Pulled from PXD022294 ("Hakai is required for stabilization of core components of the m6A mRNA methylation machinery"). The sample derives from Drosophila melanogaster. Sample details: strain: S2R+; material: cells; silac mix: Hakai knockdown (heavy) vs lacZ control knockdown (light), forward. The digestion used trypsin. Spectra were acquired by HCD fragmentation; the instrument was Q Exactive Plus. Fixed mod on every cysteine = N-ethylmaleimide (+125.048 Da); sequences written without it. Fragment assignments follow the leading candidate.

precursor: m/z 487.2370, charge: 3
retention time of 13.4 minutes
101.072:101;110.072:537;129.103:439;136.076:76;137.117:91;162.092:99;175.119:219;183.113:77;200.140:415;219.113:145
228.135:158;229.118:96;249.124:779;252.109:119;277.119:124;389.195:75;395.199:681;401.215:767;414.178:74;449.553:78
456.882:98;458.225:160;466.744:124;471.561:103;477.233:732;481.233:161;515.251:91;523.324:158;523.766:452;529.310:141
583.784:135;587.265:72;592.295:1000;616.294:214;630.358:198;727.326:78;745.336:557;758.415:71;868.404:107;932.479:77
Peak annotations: 175.119 -> y1 +R; 401.215 -> y3 +PE; 529.310 -> y4 +K; 630.358 -> y5 +T; 758.415 -> y6 +Q; 932.479 -> y8 +SS; 466.744 -> y8^2; 523.766 -> y9^2 +N; 592.295 -> y10^2 +H; 395.199 -> y10^3; 449.553 -> y11^3 +Y; 277.119 -> b2 +[+26.0157]-SY; 414.178 -> b3 +H; 515.251 -> y9-NH3^2; 583.784 -> y10-NH3^2; 249.124 -> a2; 481.233 -> precursor-H2O^3; 252.109 -> int(HN); 101.072 -> imm Q; 110.072 -> imm H; 136.076 -> imm Y
Ranking: {"[+26.0157]-SYHNSSQTKPER": "medium"}